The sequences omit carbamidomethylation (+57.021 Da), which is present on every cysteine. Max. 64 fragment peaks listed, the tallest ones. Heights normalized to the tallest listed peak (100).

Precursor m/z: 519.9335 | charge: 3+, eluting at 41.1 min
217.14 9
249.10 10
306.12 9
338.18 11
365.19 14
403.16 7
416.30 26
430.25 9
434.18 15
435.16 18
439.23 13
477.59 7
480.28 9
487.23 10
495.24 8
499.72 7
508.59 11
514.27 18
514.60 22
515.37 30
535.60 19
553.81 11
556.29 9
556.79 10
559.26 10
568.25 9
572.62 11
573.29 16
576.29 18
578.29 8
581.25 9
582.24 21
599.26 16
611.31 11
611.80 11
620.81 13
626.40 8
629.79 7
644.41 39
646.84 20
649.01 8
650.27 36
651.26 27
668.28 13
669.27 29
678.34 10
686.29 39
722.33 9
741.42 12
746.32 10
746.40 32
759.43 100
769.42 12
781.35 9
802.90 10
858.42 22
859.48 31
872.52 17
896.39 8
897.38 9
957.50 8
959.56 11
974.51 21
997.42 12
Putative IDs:
1. QHGEFSIDEVIKR (0.90)
Molecular formula: C68H108N20O22
Monoisotopic mass: 1556.7947 Da
Share of listed intensity explained: 51%
Backbone bonds with an ion: 8 of 12
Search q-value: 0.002
Fragment annotation: 249.10 b_2-NH3, 306.12 b_3-NH3, 416.30 y_3, 434.18 b_4-H2O, 435.16 b_4-NH3, 480.28 y_8++, 514.27 p-NH3+++, 514.60 p-NH3+++ isotope, 515.37 y_4, 553.81 y_9++, 581.25 b_5-H2O, 582.24 b_5-NH3, 599.26 b_5, 626.40 y_5-H2O, 644.41 y_5, 646.84 y_11++, 668.28 b_6-H2O, 669.27 b_6-NH3, 686.29 b_6, 741.42 y_6-H2O, 759.43 y_6, 781.35 b_7-H2O, 872.52 y_7, 896.39 b_8-H2O, 897.38 b_8-NH3, 959.56 y_8
Further peaks fit a co-eluting peptide: MIVQHNIEHDLGLHTYR/4 at m/z 519.77, with 338.18 y_2, 439.23 y_3, 576.29 y_4, 746.40 y_6, 859.48 y_7, 974.51 y_8

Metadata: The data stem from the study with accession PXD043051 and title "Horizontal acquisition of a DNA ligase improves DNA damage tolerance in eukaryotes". Sample origin: Adineta vaga. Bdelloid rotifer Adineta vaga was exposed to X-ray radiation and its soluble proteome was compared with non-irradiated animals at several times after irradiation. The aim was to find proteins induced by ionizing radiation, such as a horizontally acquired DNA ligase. Sample details: material: whole animal soluble protein extract. The enzyme used for digestion was trypsin. MS/MS acquired on timsTOF Pro.